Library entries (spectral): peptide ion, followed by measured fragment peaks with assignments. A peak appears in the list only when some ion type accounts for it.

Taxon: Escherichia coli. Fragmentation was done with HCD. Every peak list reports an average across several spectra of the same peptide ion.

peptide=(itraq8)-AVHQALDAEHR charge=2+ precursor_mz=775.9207
    110.072 <45> imm(H)
    175.120 <61> y1
    237.136 <5> int(VH)
    295.154 <6> y2-NH3
    305.212 <27> whole tag
    312.181 <60> y2
    348.255 <7> a1
    376.250 <100> b1
    447.328 <5> a2
    475.319 <37> b2
    512.261 <60> y4
    612.379 <17> b3
    627.286 <6> y5
    740.438 <8> b4
    767.426 <5> prec-NH3(2+)
    811.416 <15> y7
    922.438 <6> y8-NH3
    939.470 <8> y8
    1039.581 <6> b7
    1076.545 <25> y9
    1175.591 <23> y10
    1239.676 <6> b9
Confidence: confident, 99%

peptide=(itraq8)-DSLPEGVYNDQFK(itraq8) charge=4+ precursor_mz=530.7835
    101.072 <19> imm(Q)
    102.056 <14> imm(E)
    136.077 <95> imm(Y)
    284.126 <39> int(PEG)
    305.212 <36> whole tag
    383.196 <26> int(PEGV)
    420.240 <61> b1
    451.319 <100> y1
    452.329 <13> y1 13C
    479.277 <18> a2
    489.261 <37> b2-H2O
    507.272 <74> b2
    592.363 <19> a3
    598.389 <30> y2
    602.347 <16> b3-H2O
    620.359 <37> b3
    903.485 <10> b6
Confidence: confident, 99%

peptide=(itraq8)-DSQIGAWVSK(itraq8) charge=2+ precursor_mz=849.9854
    159.093 <41> imm(W)
    305.211 <33> whole tag
    315.146 <7> int(GAW)
    420.238 <100> b1
    451.317 <52> y1
    479.275 <10> a2
    489.261 <8> b2-H2O
    507.271 <23> b2
    538.350 <43> y2
    607.334 <19> a3
    617.319 <19> b3-H2O
    635.330 <72> b3
    637.420 <18> y3
    720.418 <15> a4
    748.415 <33> b4
    805.437 <32> b5
    823.500 <17> y4
    876.474 <56> b6
    951.558 <22> y6
    1034.557 <15> a7
    1062.555 <29> b7
    1064.636 <10> y7
    1161.623 <19> b8
    1279.735 <10> y9
Confidence: confident, 99%

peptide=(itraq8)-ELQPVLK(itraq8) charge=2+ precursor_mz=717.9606
    305.210 <41> whole tag
    406.258 <13> a1
    434.253 <100> b1
    451.316 <68> y1
    519.343 <15> a2
    547.338 <47> b2
    564.402 <19> y2
    647.403 <15> a3
    675.397 <92> b3
    760.522 <62> y4
    871.525 <23> b5
    1001.665 <11> y6
Confidence: confident, 98%

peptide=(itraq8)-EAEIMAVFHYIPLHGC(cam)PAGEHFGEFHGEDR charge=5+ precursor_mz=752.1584
    102.056 <18> imm(E)
    104.054 <15> imm(M)
    110.072 <100> imm(H)
    136.077 <30> imm(Y)
    175.120 <23> y1
    201.088 <6> y3-H2O(2+)
    226.121 <6> int(PAG)
    290.148 <6> y2
    305.212 <16> whole tag
    434.255 <7> b1
    448.201 <6> int(FHY)
    476.211 <9> y4
    613.273 <7> y5
    634.336 <15> b3
    666.852 <6> b9(2+)
    747.418 <15> b4
    748.401 <8> b10(2+)
    792.855 <7> y14(2+)
    804.922 <7> b11(2+)
    878.456 <8> b5
    946.399 <10> y8
    949.503 <9> b6
    1048.569 <6> b7
    1074.975 <6> y19(2+)
    1093.474 <8> y9
Confidence: confident, 99%

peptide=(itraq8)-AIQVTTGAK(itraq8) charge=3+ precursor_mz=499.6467
    101.072 <39> imm(Q)
    305.210 <18> whole tag
    348.253 <6> a1
    376.248 <100> b1
    451.318 <45> y1
    461.339 <8> a2
    489.333 <58> b2
    522.354 <13> y2
    579.376 <29> y3
    589.396 <6> a3
    617.392 <62> b3
    680.424 <15> y4
    716.461 <10> b4
    781.471 <10> y5
Confidence: confident, 99%